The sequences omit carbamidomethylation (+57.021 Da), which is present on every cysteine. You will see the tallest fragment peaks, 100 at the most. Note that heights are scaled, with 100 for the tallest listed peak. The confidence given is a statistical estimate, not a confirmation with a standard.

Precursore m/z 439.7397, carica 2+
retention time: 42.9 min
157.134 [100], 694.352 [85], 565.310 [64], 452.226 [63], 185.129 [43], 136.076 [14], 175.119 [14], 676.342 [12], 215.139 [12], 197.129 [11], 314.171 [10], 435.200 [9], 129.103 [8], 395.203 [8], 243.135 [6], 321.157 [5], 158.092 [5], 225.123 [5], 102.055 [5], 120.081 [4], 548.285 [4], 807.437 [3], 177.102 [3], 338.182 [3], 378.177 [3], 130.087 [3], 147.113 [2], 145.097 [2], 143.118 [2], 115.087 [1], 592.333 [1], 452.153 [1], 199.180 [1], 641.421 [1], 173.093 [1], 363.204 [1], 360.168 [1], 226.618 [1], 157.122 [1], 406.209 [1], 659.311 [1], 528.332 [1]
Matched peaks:
mz,ion
157.134,a2
694.352,y6
565.310,y5
452.226,y4
185.129,b2
136.076,imm. Y
175.119,y1
676.342,y6-H2O
215.139,LE-CO internal
314.171,b3
435.200,y4-NH3
395.203,y3
243.135,LE internal
321.157,y2-NH3
158.092,y1-NH3
225.123,LE-H2O internal
102.055,imm. E
548.285,y5-NH3
807.437,y7
338.182,y2
378.177,y3-NH3
226.618,y4^2
Peptide matches: {"ALELGGYR": 0.99}
Modifications: none; Chemical formula: C39H63N11O12; Precursor error: -1.0 ppm; Share of listed intensity explained: 91%; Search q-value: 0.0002; Neutral mass: 877.465 Da; Order not shown by the fragments: none

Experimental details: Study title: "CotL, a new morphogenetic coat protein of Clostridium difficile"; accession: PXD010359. Sample from Clostridioides difficile 630. The sample: strain: 630; material: spores; extract: total spore proteins, urea 8 M. Digested with trypsin. Data were collected with HCD fragmentation on Q Exactive HF.